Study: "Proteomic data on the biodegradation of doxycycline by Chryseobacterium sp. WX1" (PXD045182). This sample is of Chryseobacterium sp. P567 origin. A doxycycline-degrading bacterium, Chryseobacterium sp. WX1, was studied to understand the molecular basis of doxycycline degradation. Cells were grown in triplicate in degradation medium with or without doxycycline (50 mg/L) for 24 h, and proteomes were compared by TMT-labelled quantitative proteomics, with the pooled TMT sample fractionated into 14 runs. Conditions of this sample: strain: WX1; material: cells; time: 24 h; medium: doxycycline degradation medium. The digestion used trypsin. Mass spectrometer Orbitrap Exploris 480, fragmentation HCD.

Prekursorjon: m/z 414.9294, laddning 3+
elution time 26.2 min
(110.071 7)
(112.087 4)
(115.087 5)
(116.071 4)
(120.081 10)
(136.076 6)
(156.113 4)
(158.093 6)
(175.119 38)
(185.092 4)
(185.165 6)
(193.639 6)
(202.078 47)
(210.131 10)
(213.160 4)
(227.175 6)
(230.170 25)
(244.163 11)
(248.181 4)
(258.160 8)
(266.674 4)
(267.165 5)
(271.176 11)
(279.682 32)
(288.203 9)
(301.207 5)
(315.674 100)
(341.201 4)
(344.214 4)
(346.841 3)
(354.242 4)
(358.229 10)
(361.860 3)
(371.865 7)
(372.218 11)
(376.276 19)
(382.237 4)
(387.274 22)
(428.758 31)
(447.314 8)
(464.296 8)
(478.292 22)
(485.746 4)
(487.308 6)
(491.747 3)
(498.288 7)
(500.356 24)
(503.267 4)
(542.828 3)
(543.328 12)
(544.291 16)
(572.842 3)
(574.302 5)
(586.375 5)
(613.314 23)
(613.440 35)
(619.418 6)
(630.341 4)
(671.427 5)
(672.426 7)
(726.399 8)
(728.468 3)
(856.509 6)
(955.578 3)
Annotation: imm R-NH3 at 112.087; y1-NH3 at 158.093; y1 at 175.119; int LV-CO at 185.165; b1 2+ at 193.639; int LV at 213.160; int IL at 227.175; whole tag at 230.170; b2 2+ at 258.160; y2-NH3 at 271.176; y2 at 288.203; b3 2+ at 315.674; b4 2+ at 372.218; y3 at 387.274; b5 2+ at 428.758; b6 2+ at 478.292; b2-NH3 at 498.288; y4 at 500.356; b3-NH3 at 613.314; y5 at 613.440; b3 at 630.341; b4-NH3 at 726.399; y6 at 728.468; b5 at 856.509; b6 at 955.578
Best candidate: [+229.1629]-REDILVIR
Confidence: high
PTMs: a TMT 6/10/11-plex tag on the N-terminus
Chemical formula: C52[13C]4H100N15[15N]O15
Theoretical neutral mass: 1241.7659 Da
Bonds covered: 7 of 7
Precursor neutral mass: 1241.766 Da
Order taken from the database: none